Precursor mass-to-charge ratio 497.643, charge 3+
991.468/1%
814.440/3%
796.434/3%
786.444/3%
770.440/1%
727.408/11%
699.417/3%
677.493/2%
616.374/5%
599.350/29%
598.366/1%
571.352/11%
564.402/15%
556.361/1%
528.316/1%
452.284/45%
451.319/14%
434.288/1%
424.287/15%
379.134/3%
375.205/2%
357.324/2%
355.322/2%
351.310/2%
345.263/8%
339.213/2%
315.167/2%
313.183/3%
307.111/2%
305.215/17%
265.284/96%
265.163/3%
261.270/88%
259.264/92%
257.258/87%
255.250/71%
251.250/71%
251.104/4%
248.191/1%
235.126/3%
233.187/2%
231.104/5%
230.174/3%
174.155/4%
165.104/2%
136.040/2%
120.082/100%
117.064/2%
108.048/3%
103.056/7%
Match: [TMTpro]-FFQSLLK[TMTpro] (99%)
Mods: a TMTpro tag on the N-terminus and a TMTpro tag on K7; Intensity explained: 32%; Bond coverage: 6 of 6; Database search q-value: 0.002; Neutral mass: 1489.907 Da; Order not fixed by the main ion series: none
What each peak is: 120.082 is imm(F), 305.215 is intact tag, 424.287 is a1, 434.288 is y1-NH3, 451.319 is y1, 452.284 is b1, 564.402 is y2, 571.352 is a2, 599.350 is b2, 677.493 is y3, 699.417 is a3, 727.408 is b3, 786.444 is a4, 796.434 is b4-H2O, 814.440 is b4

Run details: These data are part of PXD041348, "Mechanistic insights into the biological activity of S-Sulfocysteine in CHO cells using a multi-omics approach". Source species: Cricetulus griseus. Sample details: run type: fraction series; strain: CHO-K1 GS; material: cells; extract: tryptic peptides, high pH reversed-phase fraction; fraction: fraction 4. Digestion: trypsin. The mass spectrometer was timsTOF Pro.